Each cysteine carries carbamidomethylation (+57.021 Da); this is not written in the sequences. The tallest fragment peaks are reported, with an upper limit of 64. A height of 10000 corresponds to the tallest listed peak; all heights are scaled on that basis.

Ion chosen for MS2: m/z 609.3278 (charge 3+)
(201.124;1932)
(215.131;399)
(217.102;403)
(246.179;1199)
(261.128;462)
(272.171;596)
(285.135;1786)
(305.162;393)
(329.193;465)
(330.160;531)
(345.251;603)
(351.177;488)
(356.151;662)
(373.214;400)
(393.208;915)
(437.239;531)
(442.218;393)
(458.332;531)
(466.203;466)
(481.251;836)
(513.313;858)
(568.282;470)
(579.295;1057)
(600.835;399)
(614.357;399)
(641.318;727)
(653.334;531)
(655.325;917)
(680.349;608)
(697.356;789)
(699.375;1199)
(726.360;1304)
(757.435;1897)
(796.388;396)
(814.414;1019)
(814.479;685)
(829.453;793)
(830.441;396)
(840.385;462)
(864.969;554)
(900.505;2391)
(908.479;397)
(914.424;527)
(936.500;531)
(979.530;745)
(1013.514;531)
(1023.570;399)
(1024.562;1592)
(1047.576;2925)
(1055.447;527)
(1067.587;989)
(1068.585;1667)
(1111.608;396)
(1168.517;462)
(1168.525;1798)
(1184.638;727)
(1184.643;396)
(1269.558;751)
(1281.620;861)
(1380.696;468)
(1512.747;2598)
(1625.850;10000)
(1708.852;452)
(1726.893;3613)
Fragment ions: 246.179: y2 | 345.251: y3 | 458.332: y4 | 900.505: y8 | 1047.576: y9 | 1184.638: y10 | 699.375: y12++ | 1512.747: y13 | 1625.850: y14 | 1726.893: y15 | 201.124: b2 | 1013.514: b9 | 641.318: y11-NH3++ | 1380.696: y12-NH3 | 908.479: b8-H2O | 285.135: int. HF | 351.177: int. VNH | 466.203: int. DVNH
Peptide: VTLDVNHFSPEELVVK - 0.99
Mods: none
Formula: C83H132N20O26
Theoretical neutral mass: 1824.9622 Da
Matched intensity: 50%
Bonds covered: 11 of 15
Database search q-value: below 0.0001
Source protein: Heat shock protein beta-1 (hspb1, A8C8V8)
Order taken from the database: V5-N6, P10-E12, V15-K16

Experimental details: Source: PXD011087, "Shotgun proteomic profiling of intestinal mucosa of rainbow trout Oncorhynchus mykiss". Taxon: Oncorhynchus mykiss. Experimental condition: material: posterior intestinal mucosa; treatment: mock exposure (sterile tryptic soya broth); time: 3 days post exposure; extract: FASP tryptic digest. Enzymatic digestion was performed using trypsin. Measured on TripleTOF 5600.